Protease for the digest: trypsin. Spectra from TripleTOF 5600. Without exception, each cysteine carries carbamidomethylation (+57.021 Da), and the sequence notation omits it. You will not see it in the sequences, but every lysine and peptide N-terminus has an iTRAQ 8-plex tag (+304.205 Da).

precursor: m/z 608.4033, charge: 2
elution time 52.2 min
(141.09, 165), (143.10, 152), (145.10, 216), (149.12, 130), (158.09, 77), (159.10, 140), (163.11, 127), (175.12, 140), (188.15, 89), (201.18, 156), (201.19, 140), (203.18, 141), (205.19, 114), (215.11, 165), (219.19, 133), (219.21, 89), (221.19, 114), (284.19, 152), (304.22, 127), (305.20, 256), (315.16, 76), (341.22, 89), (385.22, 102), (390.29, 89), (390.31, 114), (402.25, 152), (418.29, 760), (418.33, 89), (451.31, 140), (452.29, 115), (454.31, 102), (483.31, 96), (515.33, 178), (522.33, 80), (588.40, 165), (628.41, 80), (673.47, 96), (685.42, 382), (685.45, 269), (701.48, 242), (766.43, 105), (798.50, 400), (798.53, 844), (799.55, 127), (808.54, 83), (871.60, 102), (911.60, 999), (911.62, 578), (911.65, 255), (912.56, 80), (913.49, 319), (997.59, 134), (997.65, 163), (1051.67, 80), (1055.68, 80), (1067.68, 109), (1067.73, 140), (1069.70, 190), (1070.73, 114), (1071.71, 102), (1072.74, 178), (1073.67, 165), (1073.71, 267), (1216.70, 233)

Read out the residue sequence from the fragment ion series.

Neutral precursor mass: 1214.792 Da, from m/z 608.4033 at charge 2+.

y ions: C-terminus first, starting mass water plus a proton (19.018):
y1 175.12: +156.10 = R
y ion 402.25: +227.13 = maybe A + R, or L/I + N, or Q + V; order not shown
y ion 515.33: +113.08 = L/I
y ion 628.41: +113.08 = L/I
y ion 685.42: +57.01 = G
Beyond the last y ion, up to the whole peptide (MH+): 530.38 = a mass that would fit L/I + L/I, after taking off the terminal +304.21

b ladder as read from the N-terminus, with a proton (1.007) as the base:
b1 418.29: +417.28 = L/I with the terminal +304.21
b3 588.40: +170.11 = maybe A + V, or G + L/I; order not shown
b4 701.48: +113.08 = L/I
b6 871.60: +170.12 = maybe A + V, or G + L/I; order not shown
MH+ - H2O - last b ion: 326.19 = an open gap

Between the cleavages of b 418.29 and y 685.42, by the precursor mass: 113.10 = L/I
Between the cleavages of b 871.60 and y 402.25, by the precursor mass: 57.04 = G
Between the cleavages of b 871.60 and y 175.12, by the precursor mass: 170.09 = maybe A + V, or G + L/I; order not shown

These steps get as far as LLGLLG(170.09 Da)R, leaving the gaps open. Mass does not tell L from I, so L stands for either.

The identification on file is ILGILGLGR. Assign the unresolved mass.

170.09 = LG (calculated 170.106)
Total: 1214.802 Da calculated, 1214.792 Da from the precursor.

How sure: 0.99
Peak identities:
m/z 158.09: y1-NH3
m/z 175.12: y1
m/z 284.19: int LGI
m/z 385.22: y4-NH3
m/z 390.31: a1
m/z 402.25: y4
m/z 418.29: b1
m/z 515.33: y5
m/z 588.40: b3
m/z 628.41: y6
m/z 685.42: y7
m/z 701.48: b4
m/z 798.53: y8
m/z 871.60: b6